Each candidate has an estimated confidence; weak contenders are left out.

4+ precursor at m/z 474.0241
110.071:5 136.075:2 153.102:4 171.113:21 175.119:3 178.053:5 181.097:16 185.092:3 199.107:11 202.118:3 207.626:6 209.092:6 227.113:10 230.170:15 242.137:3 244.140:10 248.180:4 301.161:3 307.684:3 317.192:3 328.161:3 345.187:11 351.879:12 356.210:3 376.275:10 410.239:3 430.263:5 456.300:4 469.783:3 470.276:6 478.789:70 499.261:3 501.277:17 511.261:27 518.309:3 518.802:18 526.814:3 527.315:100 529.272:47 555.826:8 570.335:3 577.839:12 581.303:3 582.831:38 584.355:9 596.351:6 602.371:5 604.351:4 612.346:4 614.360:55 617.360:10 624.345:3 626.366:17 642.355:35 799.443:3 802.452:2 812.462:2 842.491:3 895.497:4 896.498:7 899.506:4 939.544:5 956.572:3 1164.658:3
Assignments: 376.275 (y1); 602.371 (y3); 430.263 (y5(2+)); 956.572 (y6); 478.789 (y6(2+)); 527.315 (y7(2+)); 351.879 (y7(3+)); 577.839 (y8(2+)); 626.366 (y9(2+)); 244.140 (b2); 345.187 (b3); 529.272 (b5); 642.355 (b6); 456.300 (y2-NH3); 584.355 (y3-H2O); 842.491 (y5-NH3); 939.544 (y6-NH3); 469.783 (y6-H2O(2+)); 470.276 (y6-NH3(2+)); 518.309 (y7-H2O(2+)); 518.802 (y7-NH3(2+)); 617.360 (y9-H2O(2+)); 227.113 (b2-NH3); 328.161 (b3-NH3); 511.261 (b5-H2O); 624.345 (b6-H2O); 317.192 (a3); 501.277 (a5); 614.360 (a6); 171.113 (TP-CO internal); 181.097 (TP-H2O internal); 185.092 (PS internal); 199.107 (TP internal); 581.303 (PPTRE internal); 230.170 (intact tag)
Candidate peptides:
1) SRTPSLPTPPTREPK(tmt) | 0.99
Theoretical neutral mass: 1892.0683 Da
Matched intensity: 80%
Protein match: Microtubule-associated protein tau (MAPT, P10636)
Protein positions: 527-541
Precursor neutral mass: 1892.067 Da
Residues whose order the peaks leave open: S1-R2, P4-S5, T11-R12, E13-P14

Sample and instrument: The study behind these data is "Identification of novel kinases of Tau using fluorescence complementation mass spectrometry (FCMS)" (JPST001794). Sample from Homo sapiens. Recombinant Tau incubated with candidate kinase for in vitro phosphorylation, proteolytic digestion, LC-MS/MS phosphopeptide analysis. Sample details: treatment: in vitro phosphorylation by ZAP70. Cleavage enzyme: trypsin.